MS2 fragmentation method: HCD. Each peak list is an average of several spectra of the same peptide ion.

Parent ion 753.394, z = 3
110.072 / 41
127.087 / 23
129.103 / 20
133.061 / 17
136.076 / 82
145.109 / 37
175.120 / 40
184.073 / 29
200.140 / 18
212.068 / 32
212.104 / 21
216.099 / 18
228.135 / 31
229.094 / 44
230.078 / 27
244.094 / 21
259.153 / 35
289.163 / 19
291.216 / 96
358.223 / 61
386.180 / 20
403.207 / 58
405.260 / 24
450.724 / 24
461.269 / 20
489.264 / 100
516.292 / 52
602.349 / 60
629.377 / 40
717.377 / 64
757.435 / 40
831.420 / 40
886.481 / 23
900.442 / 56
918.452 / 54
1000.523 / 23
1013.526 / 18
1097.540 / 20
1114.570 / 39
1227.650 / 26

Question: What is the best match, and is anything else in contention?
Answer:
* (itraq4)-NVMIDNSIINNEQLINNR (prob. 99%)

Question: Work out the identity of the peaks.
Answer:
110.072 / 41 ?
127.087 / 23 ?
129.103 / 20 ?
133.061 / 17 ?
136.076 / 82 ?
145.109 / 37 whole tag
175.120 / 40 y1
184.073 / 29 ?
200.140 / 18 int IN-CO
212.068 / 32 ?
212.104 / 21 ?
216.099 / 18 int NE-CO
228.135 / 31 int IN
229.094 / 44 int NN
230.078 / 27 int DN
244.094 / 21 int NE
259.153 / 35 b1
289.163 / 19 y2
291.216 / 96 ?
358.223 / 61 b2
386.180 / 20 y3-NH3
403.207 / 58 y3
405.260 / 24 ?
450.724 / 24 ?
461.269 / 20 a3
489.264 / 100 b3
516.292 / 52 y4
602.349 / 60 b4
629.377 / 40 y5
717.377 / 64 b5
757.435 / 40 y6
831.420 / 40 b6
886.481 / 23 y7
900.442 / 56 b7-H2O
918.452 / 54 b7
1000.523 / 23 y8
1013.526 / 18 b8-H2O
1097.540 / 20 y9-NH3
1114.570 / 39 y9
1227.650 / 26 y10

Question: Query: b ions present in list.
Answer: b1, b2, b3, b4, b5, b6 and b7.

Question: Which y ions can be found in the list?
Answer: y1, y2, y3, y4, y5, y6, y7, y8, y9 and y10.

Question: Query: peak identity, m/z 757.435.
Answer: At m/z 757.435: y6, corresponding to the last 6 residues (QLINNR), charge 1+.